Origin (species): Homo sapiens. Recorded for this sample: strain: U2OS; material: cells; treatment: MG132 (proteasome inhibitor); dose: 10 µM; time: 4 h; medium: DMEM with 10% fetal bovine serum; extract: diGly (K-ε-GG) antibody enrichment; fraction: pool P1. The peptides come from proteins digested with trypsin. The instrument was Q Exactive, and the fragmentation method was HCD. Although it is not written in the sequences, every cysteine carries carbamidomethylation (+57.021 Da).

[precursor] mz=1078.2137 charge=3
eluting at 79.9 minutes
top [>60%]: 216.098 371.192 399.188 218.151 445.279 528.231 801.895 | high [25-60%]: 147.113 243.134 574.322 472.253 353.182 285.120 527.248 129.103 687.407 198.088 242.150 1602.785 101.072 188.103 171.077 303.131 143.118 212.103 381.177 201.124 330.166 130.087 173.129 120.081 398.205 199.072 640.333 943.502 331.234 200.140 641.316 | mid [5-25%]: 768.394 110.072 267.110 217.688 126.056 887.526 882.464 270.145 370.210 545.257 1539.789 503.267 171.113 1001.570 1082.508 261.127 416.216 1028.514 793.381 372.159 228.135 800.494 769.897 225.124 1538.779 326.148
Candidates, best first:
* QSSLELQLM(ox)IK(gg)QTPNNEM(ox)NSLLENIAK (0.99)
Mods: oxidation on M9, a diglycine remnant of ubiquitin on K11 and oxidation on M18 | Molecular formula: C135H230N38O49S2 | Mass error: +2.4 ppm | Matched intensity: 83% | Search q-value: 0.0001 | From protein: Mediator of RNA polymerase II transcription subunit 12 (MED12, Q93074) | Location: 1358-1384 | Species: Homo sapiens | Measured neutral mass: 3231.619 Da | Residues the ladder does not order: Q1-S2, L6-T13, P14-M18
Annotation: b2+ (216.098), internal ELQ (371.192), b4-NH3+ (399.188), y2+ (218.151), y4+ (445.279), b5-NH3+ (528.231), y14++ (801.895), y1+ (147.113), internal LE (243.134), y5+ (574.322), internal K(gg)QT (472.253), internal ELQ-H2O (353.182), b3-H2O+ (285.120), b5-H2O+ (527.248), y1-H2O+ (129.103), y6+ (687.407), b2-H2O+ (198.088), internal LQ (242.150), y14+ (1602.785), a1+ (101.072), a2+ (188.103), b3+ (303.131), internal PN (212.103), y2-NH3+ (201.124), internal SLE (330.166), y1-NH3+ (130.087), b4-H2O+ (398.205), b2-NH3+ (199.072), b6-H2O+ (640.333), y3+ (331.234), y2-H2O+ (200.140), b6-NH3+ (641.316), b7-H2O+ (768.394), y8+ (887.526), b8-NH3+ (882.464), b5+ (545.257), y14-CH4SO+ M+1 (1539.789), internal M(ox)IK(gg) (503.267), y9+ (1001.570), internal LM(ox) (261.127), b4+ (416.216), b9-H2O+ (1028.514), y14-NH3++ (793.381), internal NI (228.135), y7+ (800.494), y14-CH4SO++ (769.897), internal LE-H2O (225.124), y14-CH4SO+ (1538.779), internal PNN (326.148)